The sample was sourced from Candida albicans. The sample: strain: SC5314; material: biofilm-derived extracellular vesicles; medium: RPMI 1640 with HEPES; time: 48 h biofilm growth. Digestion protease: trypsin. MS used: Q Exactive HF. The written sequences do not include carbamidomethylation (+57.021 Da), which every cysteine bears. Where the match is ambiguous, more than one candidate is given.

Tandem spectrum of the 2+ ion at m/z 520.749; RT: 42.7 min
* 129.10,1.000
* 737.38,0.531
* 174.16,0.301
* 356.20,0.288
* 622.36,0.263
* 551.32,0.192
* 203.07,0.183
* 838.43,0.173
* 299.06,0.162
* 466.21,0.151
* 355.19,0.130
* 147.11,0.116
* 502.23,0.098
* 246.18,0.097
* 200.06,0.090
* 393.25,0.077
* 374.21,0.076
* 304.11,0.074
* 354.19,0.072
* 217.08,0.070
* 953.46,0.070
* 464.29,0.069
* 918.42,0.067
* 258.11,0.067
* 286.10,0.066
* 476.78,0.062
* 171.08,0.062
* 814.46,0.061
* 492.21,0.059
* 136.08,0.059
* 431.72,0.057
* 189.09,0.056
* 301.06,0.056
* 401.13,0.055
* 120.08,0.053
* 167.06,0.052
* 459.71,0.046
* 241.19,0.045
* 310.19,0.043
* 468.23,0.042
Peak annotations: immonium F at 120.08 | y1-H2O at 129.10 | y1 at 147.11 | b2 at 203.07 | y2 at 246.18 | b3-H2O at 286.10 | b3 at 304.11 | y3 at 393.25 | b4-H2O at 401.13 | y4 at 464.29 | y9-H2O^2+ at 468.23 | y5 at 551.32 | y6 at 622.36 | y7 at 737.38 | y8 at 838.43 | y9 at 953.46
First choice: SN[Deamidated]TDASAFVK
Probability: 0.98
Molecular formula: C44H69N11O18; Matched intensity: 58%; Bonds covered: 9 of 9; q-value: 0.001; Order not shown by the fragments: none